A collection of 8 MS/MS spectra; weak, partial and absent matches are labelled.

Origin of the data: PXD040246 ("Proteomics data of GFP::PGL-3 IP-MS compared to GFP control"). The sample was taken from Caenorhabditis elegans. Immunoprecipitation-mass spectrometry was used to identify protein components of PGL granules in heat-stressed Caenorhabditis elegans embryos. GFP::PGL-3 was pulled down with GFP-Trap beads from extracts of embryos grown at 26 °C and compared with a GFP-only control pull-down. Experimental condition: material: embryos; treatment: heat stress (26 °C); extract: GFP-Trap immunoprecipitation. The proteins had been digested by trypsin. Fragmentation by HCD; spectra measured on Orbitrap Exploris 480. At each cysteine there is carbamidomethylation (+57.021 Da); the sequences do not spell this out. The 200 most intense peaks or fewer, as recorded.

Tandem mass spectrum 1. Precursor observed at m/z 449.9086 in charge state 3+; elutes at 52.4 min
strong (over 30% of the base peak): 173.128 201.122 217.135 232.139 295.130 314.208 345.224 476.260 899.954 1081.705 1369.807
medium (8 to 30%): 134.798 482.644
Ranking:
1. TVLMLADQMIGR	very likely
Modified residues: none
Bond coverage: 5 of 11
Protein's organism: Caenorhabditis elegans
Labelled peaks:
232.139	y2
345.224	y3
476.260	y4
201.122	b2
314.208	b3
173.128	a2

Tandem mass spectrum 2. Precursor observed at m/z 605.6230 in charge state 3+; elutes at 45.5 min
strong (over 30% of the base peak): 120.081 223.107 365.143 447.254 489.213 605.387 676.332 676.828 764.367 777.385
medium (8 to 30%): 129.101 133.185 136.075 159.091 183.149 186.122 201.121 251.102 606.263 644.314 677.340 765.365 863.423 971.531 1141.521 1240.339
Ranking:
1. SYNVPLMM[Oxidation]VGGGGYTPR	toss-up
2. SYNVPLM[Oxidation]MVGGGGYTPR	toss-up
Protein's organism: Caenorhabditis elegans
Labelled peaks, taking the likeliest candidate:
764.367	y8
863.423	y9
1141.521	y11
676.332	y13 2+
251.102	b2
365.143	b3
223.107	a2
136.075	imm. Y
676.828	y13 2+ isotope
765.365	y8 isotope

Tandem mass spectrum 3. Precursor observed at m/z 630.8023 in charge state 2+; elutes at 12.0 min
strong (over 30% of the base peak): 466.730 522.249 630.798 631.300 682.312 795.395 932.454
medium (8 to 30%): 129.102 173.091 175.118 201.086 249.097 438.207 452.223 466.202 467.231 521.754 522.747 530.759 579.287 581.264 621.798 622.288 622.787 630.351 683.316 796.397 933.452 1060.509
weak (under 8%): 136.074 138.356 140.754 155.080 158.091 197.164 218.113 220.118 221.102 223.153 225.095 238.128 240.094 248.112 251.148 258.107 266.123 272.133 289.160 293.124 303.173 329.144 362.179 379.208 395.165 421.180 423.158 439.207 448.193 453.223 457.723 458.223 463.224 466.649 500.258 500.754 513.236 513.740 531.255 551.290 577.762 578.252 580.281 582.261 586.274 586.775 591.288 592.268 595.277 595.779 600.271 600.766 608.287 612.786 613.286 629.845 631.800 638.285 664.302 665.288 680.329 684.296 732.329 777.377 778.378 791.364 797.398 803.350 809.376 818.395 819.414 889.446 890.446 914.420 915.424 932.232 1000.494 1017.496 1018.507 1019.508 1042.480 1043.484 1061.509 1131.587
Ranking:
1. AEQHLTEYNR	near certain
Modified residues: none
Bond coverage: 9 of 9
Protein's organism: Caenorhabditis elegans
Labelled peaks:
175.118	y1
289.160	y2
452.223	y3
581.264	y4
682.312	y5
795.395	y6
932.454	y7
466.730	y7 2+
1060.509	y8
530.759	y8 2+
595.277	y9 2+
201.086	b2
329.144	b3
466.202	b4
579.287	b5
680.329	b6
809.376	b7
158.091	y1-NH3
272.133	y2-NH3
664.302	y5-H2O
665.288	y5-NH3
915.424	y7-NH3
457.723	y7-H2O 2+
1043.484	y8-NH3
521.754	y8-H2O 2+
522.249	y8-NH3 2+
586.274	y9-H2O 2+
448.193	b4-H2O
791.364	b7-H2O
173.091	a2
438.207	a4
551.290	a5
621.798	precursor-H2O 2+
622.288	precursor-NH3 2+
630.798	precursor 2+
223.153	int. HL-CO
238.128	int. QH-CO
240.094	int. EQ-H2O
251.148	int. HL
258.107	int. EQ
266.123	int. QH
379.208	int. QHL
395.165	int. EQH
136.074	imm. Y
439.207	a4 isotope
453.223	y3 isotope
458.223	y7-H2O 2+ isotope
467.231	y7 2+ isotope
522.747	y8-NH3 2+ isotope
586.775	y9-H2O 2+ isotope
595.779	y9 2+ isotope
622.787	precursor-NH3 2+ isotope
631.300	precursor 2+ isotope
631.800	precursor 2+ 2nd isotope
683.316	y5 isotope
796.397	y6 isotope
797.398	y6 2nd isotope
933.452	y7 isotope
1061.509	y8 isotope

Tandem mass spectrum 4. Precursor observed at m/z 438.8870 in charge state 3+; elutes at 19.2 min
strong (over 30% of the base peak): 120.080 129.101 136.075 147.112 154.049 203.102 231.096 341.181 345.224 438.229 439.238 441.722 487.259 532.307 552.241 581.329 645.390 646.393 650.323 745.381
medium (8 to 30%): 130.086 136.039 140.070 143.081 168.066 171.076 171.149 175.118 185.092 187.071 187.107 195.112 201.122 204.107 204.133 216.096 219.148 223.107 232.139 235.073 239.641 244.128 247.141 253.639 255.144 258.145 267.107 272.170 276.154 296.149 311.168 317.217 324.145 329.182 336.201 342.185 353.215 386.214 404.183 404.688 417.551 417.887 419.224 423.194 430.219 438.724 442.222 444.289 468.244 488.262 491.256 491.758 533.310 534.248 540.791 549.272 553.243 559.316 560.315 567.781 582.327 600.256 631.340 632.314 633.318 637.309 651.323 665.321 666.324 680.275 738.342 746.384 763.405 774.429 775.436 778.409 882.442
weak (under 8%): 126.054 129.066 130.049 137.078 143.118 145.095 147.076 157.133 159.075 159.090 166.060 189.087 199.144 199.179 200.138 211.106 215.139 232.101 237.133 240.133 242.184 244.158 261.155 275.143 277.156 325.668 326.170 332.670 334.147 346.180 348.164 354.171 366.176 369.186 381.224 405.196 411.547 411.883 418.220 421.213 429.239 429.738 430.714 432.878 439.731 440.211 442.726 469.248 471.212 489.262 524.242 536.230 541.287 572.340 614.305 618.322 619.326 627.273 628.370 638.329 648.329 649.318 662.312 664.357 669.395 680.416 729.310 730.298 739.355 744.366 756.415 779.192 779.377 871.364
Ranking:
1. SM[Oxidation]VVHGEDVIGR	near certain
Modified residues: oxidation on M2
Bond coverage: 10 of 11
Protein's organism: Caenorhabditis elegans
Labelled peaks:
175.118	y1
232.139	y2
345.224	y3
444.289	y4
559.316	y5
745.381	y7
882.442	y8
441.722	y8 2+
491.256	y9 2+
540.791	y10 2+
614.305	y11 2+
235.073	b2
871.364	b8
171.076	b2-CH4SO
417.551	precursor-CH4SO 3+
432.878	precursor-H2O 3+
417.887	precursor-CH4SO 3+ isotope
418.220	precursor-CH4SO 3+ 2nd isotope
442.222	y8 2+ isotope
442.726	y8 2+ 2nd isotope
491.758	y9 2+ isotope
560.315	y5 isotope
746.384	y7 isotope
Likely interfering peptide: HEVGELYTNPR (3+), giving b2 267.107, y2 272.170, b3 366.176, y3 386.214, b4 423.194, y4 487.259, b5 552.241, y5 650.323, b6 665.321, y6 763.405

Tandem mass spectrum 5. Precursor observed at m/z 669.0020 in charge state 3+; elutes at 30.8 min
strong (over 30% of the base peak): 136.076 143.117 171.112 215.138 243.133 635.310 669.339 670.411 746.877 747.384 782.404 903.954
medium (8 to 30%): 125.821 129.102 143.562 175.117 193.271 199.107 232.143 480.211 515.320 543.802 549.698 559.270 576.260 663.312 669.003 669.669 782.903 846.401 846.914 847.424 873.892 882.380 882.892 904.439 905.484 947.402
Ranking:
1. TPNEAGFDSPHSHIGVALR	very likely
Modified residues: none
Bond coverage: 8 of 18
Protein's organism: Caenorhabditis elegans
Labelled peaks:
175.117	y1
515.320	y5
543.802	y10 2+
746.877	y14 2+
782.404	y15 2+
846.914	y16 2+
903.954	y17 2+
635.310	y18 3+
199.107	b2
171.112	a2
663.312	precursor-NH3 3+
747.384	y14 2+ isotope
782.903	y15 2+ isotope

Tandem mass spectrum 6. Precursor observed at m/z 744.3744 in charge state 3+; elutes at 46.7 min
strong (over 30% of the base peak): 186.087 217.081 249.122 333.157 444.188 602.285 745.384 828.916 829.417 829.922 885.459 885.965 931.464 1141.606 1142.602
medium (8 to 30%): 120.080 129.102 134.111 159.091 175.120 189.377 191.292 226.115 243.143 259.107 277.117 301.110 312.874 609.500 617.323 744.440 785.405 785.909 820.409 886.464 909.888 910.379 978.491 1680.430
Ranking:
1. EFGQISGENKPIWQIAEER	very likely
Modified residues: none
Bond coverage: 8 of 18
Protein's organism: Caenorhabditis elegans
Labelled peaks:
175.120	y1
617.323	y5
931.464	y7
1141.606	y9
785.405	y13 2+
828.916	y14 2+
885.459	y15 2+
277.117	b2
820.409	y14-NH3 2+
259.107	b2-H2O
444.188	b4-H2O
249.122	a2
186.087	int. GQ
243.143	int. NK
333.157	int. FGQ
120.080	imm. F
159.091	imm. W
785.909	y13 2+ isotope
829.417	y14 2+ isotope
829.922	y14 2+ 2nd isotope
885.965	y15 2+ isotope
886.464	y15 2+ 2nd isotope
1142.602	y9 isotope

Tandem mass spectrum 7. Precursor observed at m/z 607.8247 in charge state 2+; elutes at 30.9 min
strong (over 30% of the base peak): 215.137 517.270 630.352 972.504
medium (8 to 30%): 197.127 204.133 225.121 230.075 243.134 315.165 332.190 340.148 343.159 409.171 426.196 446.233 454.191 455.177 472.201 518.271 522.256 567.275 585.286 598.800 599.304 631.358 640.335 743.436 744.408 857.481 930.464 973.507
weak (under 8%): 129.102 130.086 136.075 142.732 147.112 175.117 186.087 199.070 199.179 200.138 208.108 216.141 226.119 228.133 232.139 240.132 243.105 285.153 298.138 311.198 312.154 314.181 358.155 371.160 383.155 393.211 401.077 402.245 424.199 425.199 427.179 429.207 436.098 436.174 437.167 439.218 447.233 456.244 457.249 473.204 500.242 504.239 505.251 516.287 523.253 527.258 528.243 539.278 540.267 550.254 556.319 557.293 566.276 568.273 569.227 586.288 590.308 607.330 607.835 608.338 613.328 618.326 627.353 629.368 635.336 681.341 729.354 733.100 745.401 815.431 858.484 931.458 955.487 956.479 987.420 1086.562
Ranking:
1. ELDNIIANQGK	near certain
Modified residues: none
Bond coverage: 9 of 10
Protein's organism: Caenorhabditis elegans
Labelled peaks:
147.112	y1
204.133	y2
332.190	y3
446.233	y4
517.270	y5
630.352	y6
743.436	y7
857.481	y8
972.504	y9
243.134	b2
358.155	b3
472.201	b4
585.286	b5
129.102	y1-H2O
130.086	y1-NH3
314.181	y3-H2O
315.165	y3-NH3
429.207	y4-NH3
500.242	y5-NH3
613.328	y6-NH3
955.487	y9-NH3
225.121	b2-H2O
340.148	b3-H2O
454.191	b4-H2O
455.177	b4-NH3
567.275	b5-H2O
681.341	b6-NH3
215.137	a2
557.293	a5
186.087	int. AN
200.138	int. NI-CO
228.133	int. NI
230.075	int. DN
243.105	int. NQ
343.159	int. LDN
456.244	int. LDNI
216.141	a2 isotope
447.233	y4 isotope
473.204	b4 isotope
518.271	y5 isotope
586.288	b5 isotope
631.358	y6 isotope
858.484	y8 isotope
973.507	y9 isotope

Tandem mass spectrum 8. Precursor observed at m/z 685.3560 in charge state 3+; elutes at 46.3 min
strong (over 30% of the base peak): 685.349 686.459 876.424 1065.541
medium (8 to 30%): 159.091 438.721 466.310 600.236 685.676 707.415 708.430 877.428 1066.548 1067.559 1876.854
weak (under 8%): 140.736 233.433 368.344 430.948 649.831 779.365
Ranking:
1. RPIVPSGWGDIPSEISTDK	very likely
Modified residues: none
Bond coverage: 4 of 18
Protein's organism: Caenorhabditis elegans
Labelled peaks:
876.424	y8
438.721	y8 2+
466.310	b4
707.415	b7
1065.541	b10
685.349	precursor 3+
600.236	int. PSGWGD
159.091	imm. W
877.428	y8 isotope
1066.548	b10 isotope
1067.559	b10 2nd isotope